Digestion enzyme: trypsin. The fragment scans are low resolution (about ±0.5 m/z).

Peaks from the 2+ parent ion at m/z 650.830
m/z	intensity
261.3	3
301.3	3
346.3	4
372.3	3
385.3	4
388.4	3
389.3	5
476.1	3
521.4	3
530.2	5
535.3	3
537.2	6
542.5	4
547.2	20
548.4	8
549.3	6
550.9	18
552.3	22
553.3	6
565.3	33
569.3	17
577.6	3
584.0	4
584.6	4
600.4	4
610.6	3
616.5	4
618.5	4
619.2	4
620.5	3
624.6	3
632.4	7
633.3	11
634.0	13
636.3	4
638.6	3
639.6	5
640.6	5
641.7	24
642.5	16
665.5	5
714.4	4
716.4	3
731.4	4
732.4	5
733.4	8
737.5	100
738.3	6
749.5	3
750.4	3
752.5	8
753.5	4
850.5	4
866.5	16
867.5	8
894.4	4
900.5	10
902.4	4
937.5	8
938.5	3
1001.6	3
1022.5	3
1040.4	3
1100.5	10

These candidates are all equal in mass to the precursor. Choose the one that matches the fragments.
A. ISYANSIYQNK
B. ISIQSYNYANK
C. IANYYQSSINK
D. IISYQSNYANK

A, i.e. ISYANSIYQNK. Number of matched b and y ions: 13 for A, 4 for B, 4 for C and 2 for D.

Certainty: very high
Annotated peaks: 261.3 y2, 346.3 b3-H2O, 389.3 y3, 535.3 y4-NH3, 550.9 y9++, 552.3 y4, 553.3 y4 isotope, 619.2 b6-NH3, 636.3 b6, 641.7 parent-H2O++, 665.5 y5, 731.4 b7-H2O, 732.4 b7-NH3, 749.5 b7, 752.5 y6, 753.5 y6 isotope, 866.5 y7, 867.5 y7 isotope, 894.4 b8-H2O, 937.5 y8, 938.5 y8 isotope, 1022.5 b9-H2O, 1100.5 y9